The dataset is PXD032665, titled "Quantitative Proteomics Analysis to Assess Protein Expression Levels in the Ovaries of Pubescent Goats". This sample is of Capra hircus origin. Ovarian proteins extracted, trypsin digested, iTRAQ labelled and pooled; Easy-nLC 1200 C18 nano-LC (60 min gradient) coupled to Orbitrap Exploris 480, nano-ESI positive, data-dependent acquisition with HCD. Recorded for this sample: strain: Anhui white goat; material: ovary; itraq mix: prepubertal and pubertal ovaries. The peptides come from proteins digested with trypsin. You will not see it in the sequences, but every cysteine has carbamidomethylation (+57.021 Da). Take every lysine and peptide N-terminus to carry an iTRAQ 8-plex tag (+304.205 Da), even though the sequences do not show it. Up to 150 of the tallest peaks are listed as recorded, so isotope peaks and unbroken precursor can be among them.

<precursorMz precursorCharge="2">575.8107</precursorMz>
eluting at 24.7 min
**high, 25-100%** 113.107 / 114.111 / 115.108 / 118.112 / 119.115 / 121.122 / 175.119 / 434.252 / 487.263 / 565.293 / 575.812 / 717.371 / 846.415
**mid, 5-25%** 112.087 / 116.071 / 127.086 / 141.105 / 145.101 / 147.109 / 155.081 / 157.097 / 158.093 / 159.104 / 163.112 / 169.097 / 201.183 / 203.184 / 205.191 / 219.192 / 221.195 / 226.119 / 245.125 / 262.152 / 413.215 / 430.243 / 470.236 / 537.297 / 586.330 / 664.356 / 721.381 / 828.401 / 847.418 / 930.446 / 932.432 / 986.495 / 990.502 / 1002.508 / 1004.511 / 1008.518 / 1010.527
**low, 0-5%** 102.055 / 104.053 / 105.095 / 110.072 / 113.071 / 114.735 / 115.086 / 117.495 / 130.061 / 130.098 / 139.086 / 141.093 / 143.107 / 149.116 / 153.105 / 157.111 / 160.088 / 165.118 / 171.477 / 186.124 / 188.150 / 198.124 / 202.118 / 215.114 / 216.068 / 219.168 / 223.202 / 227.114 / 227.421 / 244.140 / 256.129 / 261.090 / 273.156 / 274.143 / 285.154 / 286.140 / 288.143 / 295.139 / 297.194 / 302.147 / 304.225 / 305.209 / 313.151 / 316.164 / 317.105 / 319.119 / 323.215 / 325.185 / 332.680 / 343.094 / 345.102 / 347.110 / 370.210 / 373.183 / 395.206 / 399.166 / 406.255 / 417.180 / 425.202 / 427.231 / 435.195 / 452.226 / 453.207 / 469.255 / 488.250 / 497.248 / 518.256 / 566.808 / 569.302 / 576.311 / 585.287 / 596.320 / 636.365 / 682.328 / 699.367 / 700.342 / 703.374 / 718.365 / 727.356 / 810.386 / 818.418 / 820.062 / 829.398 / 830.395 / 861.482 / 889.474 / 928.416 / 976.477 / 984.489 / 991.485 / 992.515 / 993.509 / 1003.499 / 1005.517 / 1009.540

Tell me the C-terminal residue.
Arginine, R.

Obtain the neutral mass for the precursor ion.
Result 1149.607 Da; calc: (m/z − 1.00728) × 2.

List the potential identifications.
EMVGPASR (firm)

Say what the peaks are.
- 175.119: y1
- 262.152: y2
- 430.243: y4
- 487.263: y5
- 586.330: y6
- 717.371: y7
- 434.252: b1
- 565.293: b2
- 664.356: b3
- 721.381: b4
- 889.474: b6
- 158.093: y1-17
- 244.140: y2-18
- 245.125: y2-17
- 316.164: y3-17
- 413.215: y4-17
- 469.255: y5-18
- 470.236: y5-17
- 569.302: y6-17
- 285.154: y6-17^2+
- 699.367: y7-18
- 700.342: y7-17
- 703.374: b4-18
- 406.255: a1
- 537.297: a2
- 636.365: a3
- 861.482: a6
- 566.808: precursor-18^2+
- 575.812: precursor^2+
- 127.086: internal GP-28
- 155.081: internal GP
- 157.097: internal VG
- 169.097: internal PA
- 226.119: internal GPA
- 256.129: internal PAS
- 313.151: internal GPAS
- 325.185: internal VGPA
- 102.055: imm E
- 104.053: imm M
- 112.087: imm R-17
- 113.107: tag reporter
- 114.111: tag reporter
- 115.108: tag reporter
- 118.112: tag reporter
- 119.115: tag reporter
- 121.122: tag reporter
- 576.311: precursor^2+ M+1

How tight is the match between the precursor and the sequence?
That is an error of -4.4 ppm, since the calculated m/z is 575.8132.

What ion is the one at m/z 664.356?
The ion b3 gives the peak at m/z 664.356; it corresponds to the first 3 residues (EMV), charge 1+.

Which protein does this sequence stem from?
Trans-golgi network protein 2 (A0A8C2NKS4), residues 304 to 311 (not unique: other genes encoding it, 2).

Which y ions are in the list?
y1, y2, y4, y5, y6 and y7.